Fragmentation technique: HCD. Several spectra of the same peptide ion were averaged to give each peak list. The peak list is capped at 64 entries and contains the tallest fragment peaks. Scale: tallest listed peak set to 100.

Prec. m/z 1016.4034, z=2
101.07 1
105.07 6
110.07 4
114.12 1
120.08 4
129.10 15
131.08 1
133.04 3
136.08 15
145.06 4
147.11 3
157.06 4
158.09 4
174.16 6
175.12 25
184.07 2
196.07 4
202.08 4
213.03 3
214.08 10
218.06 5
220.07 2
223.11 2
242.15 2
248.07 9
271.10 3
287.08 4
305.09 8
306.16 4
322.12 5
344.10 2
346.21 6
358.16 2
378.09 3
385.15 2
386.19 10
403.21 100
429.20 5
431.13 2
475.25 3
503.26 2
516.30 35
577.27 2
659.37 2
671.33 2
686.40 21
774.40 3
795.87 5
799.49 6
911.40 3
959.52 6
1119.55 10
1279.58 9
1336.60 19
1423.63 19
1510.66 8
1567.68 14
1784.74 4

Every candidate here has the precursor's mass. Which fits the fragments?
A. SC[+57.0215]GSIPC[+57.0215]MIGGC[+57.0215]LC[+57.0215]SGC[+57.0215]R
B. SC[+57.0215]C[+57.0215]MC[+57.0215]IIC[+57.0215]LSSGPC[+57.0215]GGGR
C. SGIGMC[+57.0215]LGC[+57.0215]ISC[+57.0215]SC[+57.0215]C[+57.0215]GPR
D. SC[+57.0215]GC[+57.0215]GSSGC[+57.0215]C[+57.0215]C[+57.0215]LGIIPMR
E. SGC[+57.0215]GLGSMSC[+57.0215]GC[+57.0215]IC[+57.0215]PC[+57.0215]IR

D, which is SC[+57.0215]GC[+57.0215]GSSGC[+57.0215]C[+57.0215]C[+57.0215]LGIIPMR.

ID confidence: 0.99
Marked peaks: y1 = 175.12 | y2 = 306.16 | y3 = 403.21 | y4 = 516.30 | y6 = 686.40 | y7 = 799.49 | y8 = 959.52 | y9 = 1119.55 | y10 = 1279.58 | y11 = 1336.60 | y12 = 1423.63 | y13 = 1510.66 | y14 = 1567.68 | y16 = 1784.74 | b2 = 248.07 | b3 = 305.09 | y1-NH3 = 158.09 | y3-NH3 = 386.19 | b3-H2O = 287.08 | a2 = 220.07 | internal-GS = 145.06 | internal-C[+57.0215]G = 218.06 | internal-C[+57.0215]GC[+57.0215] = 378.09 | immonium C(cam) = 133.04